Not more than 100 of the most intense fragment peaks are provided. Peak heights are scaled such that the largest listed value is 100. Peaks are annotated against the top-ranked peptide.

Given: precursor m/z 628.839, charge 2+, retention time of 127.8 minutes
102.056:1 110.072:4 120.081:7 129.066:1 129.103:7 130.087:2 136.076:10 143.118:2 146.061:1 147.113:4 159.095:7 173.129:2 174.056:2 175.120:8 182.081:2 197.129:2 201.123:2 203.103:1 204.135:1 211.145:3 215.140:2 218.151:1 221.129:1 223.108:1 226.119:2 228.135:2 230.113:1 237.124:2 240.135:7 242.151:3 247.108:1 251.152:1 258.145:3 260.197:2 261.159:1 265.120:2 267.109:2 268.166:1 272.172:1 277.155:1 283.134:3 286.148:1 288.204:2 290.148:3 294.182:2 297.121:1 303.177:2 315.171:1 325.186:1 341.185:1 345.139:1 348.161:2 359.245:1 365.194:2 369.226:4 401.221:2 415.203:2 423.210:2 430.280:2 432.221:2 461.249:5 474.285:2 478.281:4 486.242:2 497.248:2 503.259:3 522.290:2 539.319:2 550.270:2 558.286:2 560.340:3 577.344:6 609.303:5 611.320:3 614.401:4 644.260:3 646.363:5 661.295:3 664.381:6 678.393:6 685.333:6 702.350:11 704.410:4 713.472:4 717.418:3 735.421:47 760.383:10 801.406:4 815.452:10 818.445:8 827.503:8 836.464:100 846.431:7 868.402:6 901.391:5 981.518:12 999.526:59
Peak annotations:
ion	m/z
y1	175.120
y2	288.204
y3	359.245
y4	430.280
y5	577.344
y6	678.393
y7	735.421
y8	836.464
y9	999.526
b3	258.145
y7-H2O	717.418
y8-H2O	818.445
y9-H2O	981.518
b3-H2O	240.135
internal SL-CO	173.129
internal SL	201.123
internal YT-CO	237.124
internal YT-H2O	247.108
internal YT	265.120
internal LY	277.155
internal FAA	290.148
immonium F	120.081
immonium Y	136.076
Assignment: GSLYTGTFAALR 99%
Chemical formula: C57H89N15O17
Calculated monoisotopic mass: 1255.6561 Da
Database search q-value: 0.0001
Neutral mass: 1255.663 Da
Order taken from the database: G1-L3

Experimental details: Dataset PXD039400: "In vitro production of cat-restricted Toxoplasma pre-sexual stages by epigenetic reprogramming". Species in the dataset: Homo sapiens and Toxoplasma gondii RH. Conditions of this sample: strain: RH AP2XII-1 mAID / AP2XI-2 mAID; material: infected human foreskin fibroblast cells; genotype: AP2XII-1 and AP2XI-2 conditional double knockdown (auxin-inducible degron); treatment: indole-3-acetic acid (AP2 depletion); time: 48 h; medium: DMEM with 10% fetal bovine serum. Proteolysis was carried out with trypsin. MS/MS acquired on Q Exactive HF.